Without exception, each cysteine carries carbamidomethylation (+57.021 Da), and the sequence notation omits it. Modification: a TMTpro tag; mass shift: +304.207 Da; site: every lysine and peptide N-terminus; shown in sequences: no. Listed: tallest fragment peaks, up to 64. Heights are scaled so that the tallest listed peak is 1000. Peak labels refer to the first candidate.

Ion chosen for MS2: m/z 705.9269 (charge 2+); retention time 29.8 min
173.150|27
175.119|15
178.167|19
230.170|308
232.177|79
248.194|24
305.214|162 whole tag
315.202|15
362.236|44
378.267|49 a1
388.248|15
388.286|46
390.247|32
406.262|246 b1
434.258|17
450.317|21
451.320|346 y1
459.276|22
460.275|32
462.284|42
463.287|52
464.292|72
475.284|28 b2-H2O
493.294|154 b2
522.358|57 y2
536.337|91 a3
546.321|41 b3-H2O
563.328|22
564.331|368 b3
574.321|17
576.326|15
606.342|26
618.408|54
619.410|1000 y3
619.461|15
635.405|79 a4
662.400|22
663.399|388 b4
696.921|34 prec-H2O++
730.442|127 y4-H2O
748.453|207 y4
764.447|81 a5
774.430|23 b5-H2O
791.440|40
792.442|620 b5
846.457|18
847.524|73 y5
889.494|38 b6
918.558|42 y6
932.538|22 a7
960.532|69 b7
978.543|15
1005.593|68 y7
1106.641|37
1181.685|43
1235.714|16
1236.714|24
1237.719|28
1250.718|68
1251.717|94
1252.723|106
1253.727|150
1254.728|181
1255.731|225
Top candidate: TSAVEPAK
Estimated probability: 0.99
Molecular formula: C50[13C]14H109N11[15N]4O19
Theoretical neutral mass: 1409.8375 Da
Bonds covered: 7 of 7
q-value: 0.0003
Observed mass: 1409.839 Da
Residues the ladder does not order: none

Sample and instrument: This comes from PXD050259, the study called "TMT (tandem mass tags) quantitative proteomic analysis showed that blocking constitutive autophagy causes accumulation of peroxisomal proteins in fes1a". Species of origin: Arabidopsis thaliana. Conditions of this sample: material: seedlings; medium: MS solid medium. The digest was prepared with trypsin. Note that the data were acquired on Q Exactive HF with HCD fragmentation.